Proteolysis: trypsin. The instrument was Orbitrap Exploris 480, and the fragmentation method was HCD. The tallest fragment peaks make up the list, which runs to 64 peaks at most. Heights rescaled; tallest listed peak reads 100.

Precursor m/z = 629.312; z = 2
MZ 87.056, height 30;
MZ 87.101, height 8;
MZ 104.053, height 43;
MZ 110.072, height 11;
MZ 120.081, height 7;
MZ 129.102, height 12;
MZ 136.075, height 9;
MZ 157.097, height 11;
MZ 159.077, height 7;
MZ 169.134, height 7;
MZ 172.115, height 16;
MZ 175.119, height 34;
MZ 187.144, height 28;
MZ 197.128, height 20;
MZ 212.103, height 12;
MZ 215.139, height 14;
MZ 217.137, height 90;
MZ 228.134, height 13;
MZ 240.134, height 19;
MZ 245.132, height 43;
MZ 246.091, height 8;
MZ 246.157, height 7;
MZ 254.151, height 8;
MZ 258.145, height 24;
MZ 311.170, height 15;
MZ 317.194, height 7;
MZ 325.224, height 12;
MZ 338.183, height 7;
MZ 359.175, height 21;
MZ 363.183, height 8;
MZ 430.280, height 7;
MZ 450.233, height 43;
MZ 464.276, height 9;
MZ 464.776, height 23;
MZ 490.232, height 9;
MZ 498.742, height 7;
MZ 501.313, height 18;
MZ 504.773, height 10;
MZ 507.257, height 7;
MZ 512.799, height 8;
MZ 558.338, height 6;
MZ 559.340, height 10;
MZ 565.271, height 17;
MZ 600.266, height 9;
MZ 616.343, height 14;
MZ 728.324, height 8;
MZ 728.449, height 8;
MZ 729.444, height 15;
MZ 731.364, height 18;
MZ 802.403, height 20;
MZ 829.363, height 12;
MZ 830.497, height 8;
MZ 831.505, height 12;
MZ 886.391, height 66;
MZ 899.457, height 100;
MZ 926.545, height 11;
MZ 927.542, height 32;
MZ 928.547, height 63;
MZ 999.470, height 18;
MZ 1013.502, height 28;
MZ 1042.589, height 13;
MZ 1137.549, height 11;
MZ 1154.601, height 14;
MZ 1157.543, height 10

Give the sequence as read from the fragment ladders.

From precursor m/z 629.312 and charge 2+, the neutral mass comes to 1256.609 Da.

Reading from the C-terminal end, the y series starts at water plus a proton (19.018):
y1 175.119: +156.101 = R
y2 246.157: +71.038 = A
y3 317.194: +71.037 = A
y4 430.280: +113.086 = L/I
y5 501.313: +71.033 = A
y6 616.343: +115.030 = D
y7 731.364: +115.021 = D
y8 802.403: +71.039 = A
y9 899.457: +97.054 = P
y10 1013.502: +114.045 = N
Delta mass, final y ion to intact peptide (MH+): 244.11 = a gap that could be F + P, or L/I + M

b ladder (N-terminus first), start = proton (1.007):
b2 245.132: +244.125 = a gap that could be F + P, or L/I + M
b3 359.175: +114.043 = N

That gives <gap 244.125>NPADDALAAR; these steps do not settle the rest. L = Leu or Ile.

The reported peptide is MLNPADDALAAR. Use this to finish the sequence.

The gap of 244.125 is ML, calculated 244.125.
Its calculated mass is 1256.618 Da, and the precursor gives 1256.609.

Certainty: 90%
Peak assignments: 87.056 -> imm N, 104.053 -> imm M, 175.119 -> y1, 212.103 -> int NP, 217.137 -> a2, 228.134 -> int LN, 245.132 -> b2, 246.157 -> y2, 317.194 -> y3, 359.175 -> b3, 430.280 -> y4, 450.233 -> y9(2+), 498.742 -> y10-NH3(2+), 501.313 -> y5, 507.257 -> y10(2+), 616.343 -> y6, 731.364 -> y7, 802.403 -> y8, 899.457 -> y9, 1013.502 -> y10
Probably co-isolated: VGTLGTQMMYR (2+), giving 157.097 -> b2, 258.145 -> b3, 338.183 -> y2, 600.266 -> y4, 728.324 -> y5, 886.391 -> y7, 999.470 -> y8, 1157.543 -> y10